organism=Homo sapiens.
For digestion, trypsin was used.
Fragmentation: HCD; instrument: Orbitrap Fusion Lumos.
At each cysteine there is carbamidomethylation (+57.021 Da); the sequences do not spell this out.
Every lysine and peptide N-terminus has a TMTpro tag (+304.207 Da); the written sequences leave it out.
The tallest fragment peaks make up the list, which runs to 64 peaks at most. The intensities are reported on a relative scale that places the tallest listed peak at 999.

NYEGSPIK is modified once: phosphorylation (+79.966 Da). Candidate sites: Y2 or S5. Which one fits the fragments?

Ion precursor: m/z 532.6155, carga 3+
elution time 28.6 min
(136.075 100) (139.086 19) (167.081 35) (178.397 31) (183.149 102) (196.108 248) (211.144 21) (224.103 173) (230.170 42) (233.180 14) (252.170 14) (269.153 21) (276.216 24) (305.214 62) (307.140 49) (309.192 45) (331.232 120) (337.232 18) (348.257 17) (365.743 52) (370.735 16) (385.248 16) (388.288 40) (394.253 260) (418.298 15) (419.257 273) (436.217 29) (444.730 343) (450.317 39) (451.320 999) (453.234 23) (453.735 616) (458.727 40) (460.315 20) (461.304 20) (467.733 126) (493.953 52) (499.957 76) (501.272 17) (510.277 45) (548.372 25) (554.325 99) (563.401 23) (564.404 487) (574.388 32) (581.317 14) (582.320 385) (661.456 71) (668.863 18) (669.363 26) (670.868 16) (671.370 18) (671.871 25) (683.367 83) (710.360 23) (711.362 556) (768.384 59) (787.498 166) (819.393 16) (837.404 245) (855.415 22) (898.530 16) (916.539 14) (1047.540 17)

What is seen for b2 at 582.320, b3 at 711.362 and b4 at 768.384 fits S5 and does not fit Y2. The modification is assigned to S5: NYEGS[+79.9663]PIK.

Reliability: 99%
Matched peaks:
ion	m/z
imm(Y)	136.075
int. PI-CO	183.149
int. PI	211.144
intact tag	305.214
y3++	331.232
y4-H3PO4++	365.743
y5-H3PO4++	394.253
b1	419.257
y1	451.320
prec-H3PO4+++	499.957
a2	554.325
y2	564.404
b2	582.320
y3	661.456
a3	683.367
b3	711.362
b4	768.384
y5-H3PO4	787.498
b5-H3PO4	837.404
y6-H3PO4	916.539
b7-H3PO4	1047.540